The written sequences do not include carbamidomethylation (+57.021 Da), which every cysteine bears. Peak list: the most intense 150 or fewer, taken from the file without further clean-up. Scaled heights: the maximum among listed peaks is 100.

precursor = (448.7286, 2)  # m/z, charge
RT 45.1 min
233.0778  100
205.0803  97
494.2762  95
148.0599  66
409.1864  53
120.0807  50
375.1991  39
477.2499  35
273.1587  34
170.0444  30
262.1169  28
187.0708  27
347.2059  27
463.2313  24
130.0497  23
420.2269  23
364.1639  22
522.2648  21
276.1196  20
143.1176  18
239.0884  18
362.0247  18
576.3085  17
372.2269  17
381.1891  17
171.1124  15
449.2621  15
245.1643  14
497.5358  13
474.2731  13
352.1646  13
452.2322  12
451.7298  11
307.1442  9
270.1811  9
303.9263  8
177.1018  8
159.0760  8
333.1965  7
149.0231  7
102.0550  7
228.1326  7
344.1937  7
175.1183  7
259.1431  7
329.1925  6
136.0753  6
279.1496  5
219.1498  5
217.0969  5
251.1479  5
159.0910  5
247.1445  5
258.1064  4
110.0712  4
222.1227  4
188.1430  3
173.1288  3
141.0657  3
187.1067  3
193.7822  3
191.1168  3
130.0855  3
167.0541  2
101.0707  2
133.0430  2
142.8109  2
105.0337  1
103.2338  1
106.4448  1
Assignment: FGFGIVAGE - almost certain, 99%
PTMs: none
Elemental formula: C43H61N9O12
Precursor mass error: -1.5 ppm
Bonds covered: 6 of 8
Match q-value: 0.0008
Source protein: Mitochondrial import receptor subunit TOM40 (PPAR00522_LOCUS12529, A0A7S0V429)
Residues: 311-319
Measured neutral mass: 895.443 Da
Explained peaks: y1 +E 148.06; y2 +G 205.08; y3 +A 276.12; b3 +FGF 352.16; b4 +G 409.19; b5 +I 522.26; y1-H2O 130.05; y2-H2O 187.07; y3-H2O 258.11; a2 177.10; a4 381.19; a5 494.28; int. VAG 228.13; int. GFG 262.12; int. GIV 270.18; int. GFGI 375.20; Imm-E 102.06; Imm-F 120.08

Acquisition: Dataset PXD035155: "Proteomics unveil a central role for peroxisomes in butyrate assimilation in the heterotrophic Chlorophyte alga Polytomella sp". Sample origin: Polytomella sp. SAG 198.80. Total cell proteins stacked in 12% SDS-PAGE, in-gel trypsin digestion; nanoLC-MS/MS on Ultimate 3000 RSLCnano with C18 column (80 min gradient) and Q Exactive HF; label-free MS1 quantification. Recorded for this sample: strain: SAG 198.80; material: cells; medium: HBP medium with butyrate (1 gC/L); time: exponential growth phase. The peptides result from digestion with trypsin. Spectra were acquired on Q Exactive HF.